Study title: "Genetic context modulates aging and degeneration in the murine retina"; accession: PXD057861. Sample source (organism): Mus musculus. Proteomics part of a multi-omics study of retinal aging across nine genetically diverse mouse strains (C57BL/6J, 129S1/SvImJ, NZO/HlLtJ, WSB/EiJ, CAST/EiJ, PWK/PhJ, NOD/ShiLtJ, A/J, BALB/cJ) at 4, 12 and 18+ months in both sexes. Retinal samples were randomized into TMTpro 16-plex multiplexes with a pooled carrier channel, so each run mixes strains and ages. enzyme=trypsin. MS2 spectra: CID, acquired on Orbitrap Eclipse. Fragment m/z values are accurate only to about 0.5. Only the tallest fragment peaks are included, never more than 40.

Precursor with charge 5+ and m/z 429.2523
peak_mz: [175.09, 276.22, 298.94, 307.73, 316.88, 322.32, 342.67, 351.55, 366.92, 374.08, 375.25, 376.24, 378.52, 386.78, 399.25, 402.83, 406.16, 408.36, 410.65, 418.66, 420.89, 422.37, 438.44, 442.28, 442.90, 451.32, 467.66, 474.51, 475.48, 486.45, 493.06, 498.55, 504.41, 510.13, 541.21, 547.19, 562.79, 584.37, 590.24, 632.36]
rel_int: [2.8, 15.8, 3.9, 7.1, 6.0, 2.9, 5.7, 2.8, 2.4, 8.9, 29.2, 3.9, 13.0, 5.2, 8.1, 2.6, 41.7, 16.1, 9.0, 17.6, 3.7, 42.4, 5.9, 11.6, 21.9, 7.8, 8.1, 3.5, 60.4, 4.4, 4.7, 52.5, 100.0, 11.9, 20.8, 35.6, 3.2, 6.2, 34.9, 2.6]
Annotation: y1 +R 175.09 | y2 +T 276.22 | y3 +V 375.25 | y4 +E 504.41 | y5 +Q 632.36 | y8++ +EVS 474.51 | y9++ +A 510.13 | b1 +(+304.21)-H 442.28 | b7+++ 475.48 | b9+++ +SQ 547.19 | b10+++ +E 590.24 | y3 M+1 376.24
Peptide: (+304.21)-HK(+304.21)HIAEVSQEVTR
Confidence: 0.95
PTMs: a TMTpro tag on the N-terminus and a TMTpro tag on K2 | Calculated mass: 2141.2202 Da | Backbone bonds with an ion: 9 of 12 | From protein: Syntaxin-binding protein 1 (Stxbp1, O08599) | Protein positions: 293-305 | Organism: Mus musculus | Neutral mass: 2141.225 Da | Order not shown by the fragments: K2-I4, E6-V7